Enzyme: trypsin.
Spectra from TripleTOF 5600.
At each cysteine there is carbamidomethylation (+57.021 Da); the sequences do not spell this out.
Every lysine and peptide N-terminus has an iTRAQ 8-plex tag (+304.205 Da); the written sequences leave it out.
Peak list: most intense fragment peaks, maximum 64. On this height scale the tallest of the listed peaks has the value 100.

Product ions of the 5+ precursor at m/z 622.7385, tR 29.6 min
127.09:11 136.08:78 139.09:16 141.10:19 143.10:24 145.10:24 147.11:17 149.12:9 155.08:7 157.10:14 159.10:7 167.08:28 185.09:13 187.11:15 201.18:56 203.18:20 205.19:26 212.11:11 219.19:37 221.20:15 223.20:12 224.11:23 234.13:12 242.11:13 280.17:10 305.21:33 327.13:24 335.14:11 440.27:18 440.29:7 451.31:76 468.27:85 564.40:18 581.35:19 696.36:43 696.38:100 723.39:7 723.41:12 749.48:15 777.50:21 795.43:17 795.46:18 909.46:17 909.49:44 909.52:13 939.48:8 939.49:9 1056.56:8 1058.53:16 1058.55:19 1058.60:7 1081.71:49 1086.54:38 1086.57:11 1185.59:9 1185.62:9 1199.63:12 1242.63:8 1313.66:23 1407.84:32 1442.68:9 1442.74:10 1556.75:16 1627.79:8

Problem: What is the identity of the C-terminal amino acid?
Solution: K, that is, lysine.

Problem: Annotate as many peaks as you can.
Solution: 696.38 = b3; 468.27 = b1; 136.08 = imm(Y); 451.31 = y1; 1081.71 = y4; 909.49 = b5; 305.21 = cleaved tag; 1407.84 = y7; 327.13 = internal PND; 581.35 = b2; 440.27 = a1; 795.46 = b4; 242.11 = internal GPS; 1185.62 = b7; 1056.56 = b6; 1242.63 = b8

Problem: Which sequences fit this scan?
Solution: {"YIDVNFEGPSLYPNDPTKK": "99%"}

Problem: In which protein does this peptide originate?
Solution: glutathione transferase (Ahy_B06g082149, A0A444YMV2), residues 98 to 116.

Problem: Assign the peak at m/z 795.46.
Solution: The peak at m/z 795.46 is the ion b4, which here means the first 4 residues (YIDV), charge 1+.

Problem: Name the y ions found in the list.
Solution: y1, y4 and y7.

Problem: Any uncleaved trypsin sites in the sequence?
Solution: 1; cleavage was missed after K18.